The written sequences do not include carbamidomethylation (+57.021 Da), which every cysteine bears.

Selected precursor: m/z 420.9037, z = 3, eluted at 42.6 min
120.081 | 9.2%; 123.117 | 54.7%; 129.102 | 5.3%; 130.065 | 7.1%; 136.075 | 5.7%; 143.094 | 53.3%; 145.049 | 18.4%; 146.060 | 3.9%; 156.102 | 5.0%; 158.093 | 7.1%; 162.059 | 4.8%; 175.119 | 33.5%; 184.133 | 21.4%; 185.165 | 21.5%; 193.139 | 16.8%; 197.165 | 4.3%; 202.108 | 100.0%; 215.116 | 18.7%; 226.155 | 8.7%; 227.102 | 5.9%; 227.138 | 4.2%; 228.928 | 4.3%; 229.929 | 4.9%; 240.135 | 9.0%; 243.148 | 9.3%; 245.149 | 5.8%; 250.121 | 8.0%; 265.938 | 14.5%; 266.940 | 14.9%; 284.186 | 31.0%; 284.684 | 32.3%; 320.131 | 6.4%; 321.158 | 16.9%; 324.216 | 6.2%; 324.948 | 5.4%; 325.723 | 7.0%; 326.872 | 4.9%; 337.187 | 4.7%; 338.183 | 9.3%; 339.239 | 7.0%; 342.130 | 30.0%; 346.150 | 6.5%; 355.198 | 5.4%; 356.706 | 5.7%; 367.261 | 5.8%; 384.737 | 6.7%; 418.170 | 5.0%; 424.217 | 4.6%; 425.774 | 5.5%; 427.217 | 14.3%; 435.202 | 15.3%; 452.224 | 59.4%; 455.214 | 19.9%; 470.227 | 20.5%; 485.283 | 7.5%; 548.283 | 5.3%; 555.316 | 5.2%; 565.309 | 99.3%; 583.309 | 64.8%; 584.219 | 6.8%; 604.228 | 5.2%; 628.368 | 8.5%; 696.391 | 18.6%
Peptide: KPEDLILNYR
P(correct): 99%
Modified residues: none | Formula: C57H93N15O17 | Calculated monoisotopic mass: 1259.6874 Da | Precursor mass error: +1.5 ppm | Matched intensity: 42% | Backbone bonds with an ion: 8 of 9
Peak labels: {"y1": 175.119, "y2": 338.183, "y3": 452.224, "y4": 565.309, "b2": 226.155, "b3": 355.198, "b4": 470.227, "b5": 583.309, "b6": 696.391, "y1-NH3": 158.093, "y2-NH3": 321.158, "y3-NH3": 435.202, "y4-NH3": 548.283, "b3-H2O": 337.187, "b4-NH3++": 227.102, "a5": 555.316, "internal-PED": 342.130, "internal-PEDL": 455.214, "imm(Y)": 136.075}

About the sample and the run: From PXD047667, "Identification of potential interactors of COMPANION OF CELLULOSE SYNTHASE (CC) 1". The sample material stems from Arabidopsis thaliana. The sample: material: seedlings; time: 10 days growth; medium: liquid half-strength Murashige and Skoog with 1% sucrose; extract: microsomal fraction, anti-GFP immunoprecipitation. The sample was digested using trypsin. Instrument and fragmentation method: Q Exactive HF, HCD.